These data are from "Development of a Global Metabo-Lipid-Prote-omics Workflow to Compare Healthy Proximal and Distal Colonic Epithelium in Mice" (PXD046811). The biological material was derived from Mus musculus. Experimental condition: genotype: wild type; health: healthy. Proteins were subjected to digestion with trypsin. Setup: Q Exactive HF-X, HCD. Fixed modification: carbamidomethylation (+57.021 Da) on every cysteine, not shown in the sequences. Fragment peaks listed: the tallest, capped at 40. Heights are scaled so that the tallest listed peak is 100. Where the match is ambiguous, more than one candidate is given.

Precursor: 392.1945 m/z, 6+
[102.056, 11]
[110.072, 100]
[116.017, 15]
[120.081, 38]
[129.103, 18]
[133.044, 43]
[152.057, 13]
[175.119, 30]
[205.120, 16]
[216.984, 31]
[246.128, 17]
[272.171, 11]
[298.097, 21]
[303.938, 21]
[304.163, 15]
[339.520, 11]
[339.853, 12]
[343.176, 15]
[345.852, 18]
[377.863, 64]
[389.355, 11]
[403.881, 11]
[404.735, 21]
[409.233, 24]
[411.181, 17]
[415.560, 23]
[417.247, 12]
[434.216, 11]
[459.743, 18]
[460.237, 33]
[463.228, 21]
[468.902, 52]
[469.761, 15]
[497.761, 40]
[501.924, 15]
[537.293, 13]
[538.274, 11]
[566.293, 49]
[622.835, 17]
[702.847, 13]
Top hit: KGHQFSCVCLHGDRKPHER
Reliability: near certain
Other contenders: nothing close
PTMs: only the fixed ones | Elemental formula: C98H154N36O28S2 | Calculated mass: 2347.1175 Da | Precursor error: +2.5 ppm | Matched intensity: 61% | Bonds covered: 9 of 18 | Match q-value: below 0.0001 | From protein: ATP-dependent RNA helicase DDX1 (Ddx1, Q91VR5) | Location: 536-554 | Species: Mus musculus | Precursor neutral mass: 2347.123 Da | Order taken from the database: K1-S6, G12-K15, P16-H17
Interpreted peaks: 110.072 imm H | 377.863 y9³⁺ | 468.902 y11³⁺ | 566.293 y9²⁺ | 133.044 imm C(cam) | 497.761 y8²⁺ | 120.081 imm F | 175.119 y1 | 415.560 y10³⁺ | 411.181 CLH internal | 622.835 y10²⁺ | 304.163 y2 | 343.176 b6²⁺ | 501.924 y12³⁺ | 702.847 y11²⁺ | 389.355 p-NH3⁶⁺ | 434.216 b4-NH3 | 538.274 y4 | 102.056 imm E